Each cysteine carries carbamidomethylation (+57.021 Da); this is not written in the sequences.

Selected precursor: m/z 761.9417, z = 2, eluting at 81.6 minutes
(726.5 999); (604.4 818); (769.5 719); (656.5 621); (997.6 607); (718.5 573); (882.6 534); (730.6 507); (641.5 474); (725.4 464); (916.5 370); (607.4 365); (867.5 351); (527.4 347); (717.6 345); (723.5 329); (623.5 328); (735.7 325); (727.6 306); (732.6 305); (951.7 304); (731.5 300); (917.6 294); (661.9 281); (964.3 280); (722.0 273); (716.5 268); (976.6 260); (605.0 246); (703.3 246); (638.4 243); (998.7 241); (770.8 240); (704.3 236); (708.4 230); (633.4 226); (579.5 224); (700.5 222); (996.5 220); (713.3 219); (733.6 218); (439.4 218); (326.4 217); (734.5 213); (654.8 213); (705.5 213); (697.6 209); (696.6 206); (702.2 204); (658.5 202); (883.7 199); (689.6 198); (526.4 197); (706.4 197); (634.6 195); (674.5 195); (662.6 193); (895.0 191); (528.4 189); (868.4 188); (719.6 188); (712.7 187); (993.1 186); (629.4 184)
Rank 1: LSDPLDIIEPIVAK - near certain
Mods: none; Bonds covered: 7 of 13; Organism: Drosophila melanogaster; Observed mass: 1521.869 Da; Peptide ends: one end was not made by the enzyme; Stretches of unproven order: L1-S2, P4-L5, P10-K14
Explained peaks:
(726.5 999) (?); (604.4 818) (y11^2+); (769.5 719) (y7); (656.5 621) (y6); (997.6 607) (y9); (718.5 573) (?); (882.6 534) (y8); (730.6 507) (?); (641.5 474) (?); (725.4 464) (?); (916.5 370) (?); (607.4 365) (?); (867.5 351) (b8); (527.4 347) (y5); (717.6 345) (?); (723.5 329) (?); (623.5 328) (?); (735.7 325) (?); (727.6 306) (?); (732.6 305) (?); (951.7 304) (?); (731.5 300) (?); (917.6 294) (?); (661.9 281) (y12^2+); (964.3 280) (?); (722.0 273) (?); (716.5 268) (?); (976.6 260) (?); (605.0 246) (?); (703.3 246) (?); (638.4 243) (y6-H2O); (998.7 241) (y9 13C); (770.8 240) (?); (704.3 236) (?); (708.4 230) (?); (633.4 226) (?); (579.5 224) (?); (700.5 222) (?); (996.5 220) (?); (713.3 219) (?); (733.6 218) (?); (439.4 218) (?); (326.4 217) (?); (734.5 213) (?); (654.8 213) (?); (705.5 213) (?); (697.6 209) (?); (696.6 206) (?); (702.2 204) (?); (658.5 202) (?); (883.7 199) (y8 13C); (689.6 198) (?); (526.4 197) (b5); (706.4 197) (?); (634.6 195) (?); (674.5 195) (?); (662.6 193) (?); (895.0 191) (?); (528.4 189) (?); (868.4 188) (b8 13C); (719.6 188) (?); (712.7 187) (?); (993.1 186) (?); (629.4 184) (?)

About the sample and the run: Biological source: Drosophila melanogaster. Tandem affinity purification (protein G/streptavidin GSTAP tag, TEV cleavage) of dipeptide proteins from fly heads; trypsin digestion; C8 tip cleanup; nanoLC C18 90 min gradient; LTQ Orbitrap Velos top-15 DDA with CID; Mascot search. Conditions of this sample: material: brain (adult neurons); genotype: elavGS-driven polyPR (90-100 repeats) with GSTAP tag; treatment: bait: polyPR; extract: tandem affinity purification (GSTAP). The proteins underwent trypsin digestion. Mass spectrometer LTQ Orbitrap Velos, fragmentation CID. Fragment m/z values are accurate only to about 0.5.